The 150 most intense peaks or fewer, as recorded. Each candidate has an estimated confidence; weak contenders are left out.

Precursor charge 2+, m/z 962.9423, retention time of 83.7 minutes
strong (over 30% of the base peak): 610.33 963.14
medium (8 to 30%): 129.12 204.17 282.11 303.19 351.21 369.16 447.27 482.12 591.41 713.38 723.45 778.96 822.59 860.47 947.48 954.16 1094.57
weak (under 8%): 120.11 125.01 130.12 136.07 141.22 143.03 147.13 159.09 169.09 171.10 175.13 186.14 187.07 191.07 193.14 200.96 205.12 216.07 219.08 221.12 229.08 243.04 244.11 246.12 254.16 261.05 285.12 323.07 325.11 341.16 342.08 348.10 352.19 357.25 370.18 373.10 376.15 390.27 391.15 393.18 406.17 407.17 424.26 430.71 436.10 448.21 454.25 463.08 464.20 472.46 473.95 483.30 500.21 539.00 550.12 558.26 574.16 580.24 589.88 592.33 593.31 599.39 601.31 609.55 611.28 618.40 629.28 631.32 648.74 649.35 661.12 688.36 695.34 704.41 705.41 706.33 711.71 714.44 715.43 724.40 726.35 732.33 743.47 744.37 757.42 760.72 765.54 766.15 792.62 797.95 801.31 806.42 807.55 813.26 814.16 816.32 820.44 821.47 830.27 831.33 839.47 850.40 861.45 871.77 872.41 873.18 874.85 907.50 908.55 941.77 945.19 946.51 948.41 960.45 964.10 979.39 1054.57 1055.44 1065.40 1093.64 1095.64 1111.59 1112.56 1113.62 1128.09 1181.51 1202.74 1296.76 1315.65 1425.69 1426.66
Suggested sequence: [Gln->pyro-Glu]-QAVSMEDSFSHIYGSVGK
Certainty: 99%
PTMs: cyclisation to pyroglutamate on the N-terminus; Molecular formula: C84H125N21O29S; Monoisotopic mass: 1923.8673 Da; Mass error: +1.4 ppm; Bonds covered: 16 of 17; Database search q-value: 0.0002; Measured neutral mass: 1923.870 Da; Order not shown by the fragments: A2-V3
Identified fragments:
147.13	y1
204.17	y2
303.19	y3
390.27	y4
447.27	y5
610.33	y6
723.45	y7
860.47	y8
947.48	y9
1094.57	y10
1181.51	y11
591.41	y11++
648.74	y12++
1425.69	y13
713.38	y13++
778.96	y14++
822.59	y15++
907.50	y17++
282.11	b3
369.16	b4
500.21	b5
629.28	b6
744.37	b7
831.33	b8
1065.40	b10
1315.65	b12
129.12	y1-H2O
186.14	y2-H2O
705.41	y7-H2O
351.21	b4-H2O
482.12	b5-H2O
726.35	b7-H2O
960.45	b9-H2O
254.16	a3
341.16	a4
601.31	a6
954.16	precursor-H2O++
120.11	Imm-F
136.07	Imm-Y
370.18	b4 isotope
391.15	y4 isotope
448.21	y5 isotope
724.40	y7 isotope
861.45	y8 isotope
948.41	y9 isotope
1095.64	y10 isotope

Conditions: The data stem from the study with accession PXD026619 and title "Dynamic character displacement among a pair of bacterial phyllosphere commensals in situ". Organisms in this study: Rhizobium sp. Leaf68 and Sphingomonas sp. Leaf257. The sample was digested using trypsin. Instrument: Orbitrap Fusion; fragmentation: HCD. The fragment scans are low resolution (about ±0.5 m/z).